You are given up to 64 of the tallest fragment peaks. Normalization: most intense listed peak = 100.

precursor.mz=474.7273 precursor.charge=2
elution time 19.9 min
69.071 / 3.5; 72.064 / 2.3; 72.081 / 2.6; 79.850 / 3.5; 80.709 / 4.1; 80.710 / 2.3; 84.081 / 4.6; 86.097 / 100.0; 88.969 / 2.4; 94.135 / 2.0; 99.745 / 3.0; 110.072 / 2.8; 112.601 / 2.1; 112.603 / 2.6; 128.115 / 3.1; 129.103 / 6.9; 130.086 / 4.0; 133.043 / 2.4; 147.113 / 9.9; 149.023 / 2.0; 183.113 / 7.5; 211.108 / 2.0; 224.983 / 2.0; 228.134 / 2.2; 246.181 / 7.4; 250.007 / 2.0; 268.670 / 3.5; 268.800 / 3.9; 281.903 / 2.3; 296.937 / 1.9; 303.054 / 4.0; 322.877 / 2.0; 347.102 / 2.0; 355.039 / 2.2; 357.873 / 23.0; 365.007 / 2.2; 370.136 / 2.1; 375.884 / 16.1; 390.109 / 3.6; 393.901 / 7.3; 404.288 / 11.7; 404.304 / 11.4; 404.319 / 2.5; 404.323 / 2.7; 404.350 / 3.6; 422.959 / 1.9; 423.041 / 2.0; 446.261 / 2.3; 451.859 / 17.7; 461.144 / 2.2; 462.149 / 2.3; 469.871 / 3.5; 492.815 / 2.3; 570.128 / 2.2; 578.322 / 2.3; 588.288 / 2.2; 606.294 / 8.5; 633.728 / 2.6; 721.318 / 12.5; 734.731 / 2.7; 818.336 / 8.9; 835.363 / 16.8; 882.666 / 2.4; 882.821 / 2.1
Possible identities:
#1 INDC[Carbamidomethyl]AEVK (confidence 0.99)
Modifications: carbamidomethylation on C4 | Error: +1.9 ppm | Matched intensity: 50% | Backbone bonds with an ion: 6 of 7 | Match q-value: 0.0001 | Protein: TNFAIP3-interacting protein 2 (TNIP2, Q8NFZ5) | Location: 272-279 | Measured neutral mass: 947.440 Da | Order not fixed by the main ion series: A5-E6
Fragment assignments: imm. V = 72.081; imm. K-17 = 84.081; imm. L/I = 86.097; y1-18 = 129.103; y1-17 = 130.086; imm. C(cam) = 133.043; y1 = 147.113; b2-17 = 211.108; b2 = 228.134; y2 = 246.181; internal-DC[Carbamidomethyl]A = 347.102; internal-NDC[Carbamidomethyl] = 390.109; y4 = 446.261; internal-NDC[Carbamidomethyl]A = 461.144; y5 = 606.294; y6 = 721.318; y7-17 = 818.336; y7 = 835.363

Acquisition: The sample analysed here came from Homo sapiens. Sample details: strain: U2OS expressing HA-RelA; material: HA-RelA immunoprecipitate from cell lysate; genotype: stable HA-RelA expression; extract: TiO2 phosphopeptide enrichment; medium: DMEM with 10% fetal bovine serum. enzyme=trypsin. Data were collected with CID fragmentation on Q Exactive HF.